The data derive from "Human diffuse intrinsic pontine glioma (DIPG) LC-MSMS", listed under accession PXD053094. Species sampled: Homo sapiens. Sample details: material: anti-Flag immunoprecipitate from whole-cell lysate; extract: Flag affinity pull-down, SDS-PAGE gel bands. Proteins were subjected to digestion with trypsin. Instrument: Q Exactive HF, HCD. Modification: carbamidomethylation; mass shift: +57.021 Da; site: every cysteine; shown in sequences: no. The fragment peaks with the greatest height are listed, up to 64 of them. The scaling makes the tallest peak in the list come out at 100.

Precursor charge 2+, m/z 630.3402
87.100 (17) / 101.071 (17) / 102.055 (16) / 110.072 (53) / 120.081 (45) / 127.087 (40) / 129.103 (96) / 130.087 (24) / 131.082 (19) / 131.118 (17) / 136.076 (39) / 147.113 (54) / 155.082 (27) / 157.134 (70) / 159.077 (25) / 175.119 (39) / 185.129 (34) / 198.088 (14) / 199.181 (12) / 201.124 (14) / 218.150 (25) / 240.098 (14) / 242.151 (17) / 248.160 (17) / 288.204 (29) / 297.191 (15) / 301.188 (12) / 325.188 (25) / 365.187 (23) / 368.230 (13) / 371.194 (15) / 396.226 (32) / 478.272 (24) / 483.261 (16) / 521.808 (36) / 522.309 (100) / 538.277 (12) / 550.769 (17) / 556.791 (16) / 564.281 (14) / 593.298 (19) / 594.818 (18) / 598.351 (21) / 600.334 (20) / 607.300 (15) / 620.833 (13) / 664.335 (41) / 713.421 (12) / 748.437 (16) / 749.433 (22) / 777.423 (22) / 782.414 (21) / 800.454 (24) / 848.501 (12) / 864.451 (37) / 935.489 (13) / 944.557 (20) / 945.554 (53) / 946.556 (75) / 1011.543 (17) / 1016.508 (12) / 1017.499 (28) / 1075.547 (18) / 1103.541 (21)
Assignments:
m/z 129.103: y_1-H2O
m/z 130.087: y_1-NH3
m/z 147.113: y_1
m/z 157.134: a_2
m/z 185.129: b_2
m/z 201.124: y_2-NH3
m/z 218.150: y_2
m/z 297.191: a_4
m/z 301.188: y_3-CH4SO
m/z 325.188: b_4
m/z 365.187: y_3
m/z 368.230: a_5
m/z 396.226: b_5
m/z 478.272: y_4
m/z 483.261: b_6
m/z 538.277: y_11 2+
m/z 593.298: y_5
m/z 594.818: y_12 2+
m/z 600.334: y_6-CH4SO
m/z 664.335: y_6
m/z 713.421: y_7-CH4SO
m/z 777.423: y_7
m/z 782.414: b_9
m/z 800.454: y_8-CH4SO
m/z 864.451: y_8
m/z 935.489: y_9
m/z 1011.543: y_11-CH4SO
m/z 1075.547: y_11
Candidate: AIT[Dehydrated]GASLADIM[Oxidation]AK (fairly confident, 85%); else other (doubtful, 15%)
Mods: dehydration on T3 and oxidation on M11
Molecular formula: C54H94N14O18S
Calculated monoisotopic mass: 1258.6591 Da
Bonds covered: 11 of 12
Organism: Homo sapiens
Neutral mass: 1258.666 Da
Residues whose order the peaks leave open: T3-G4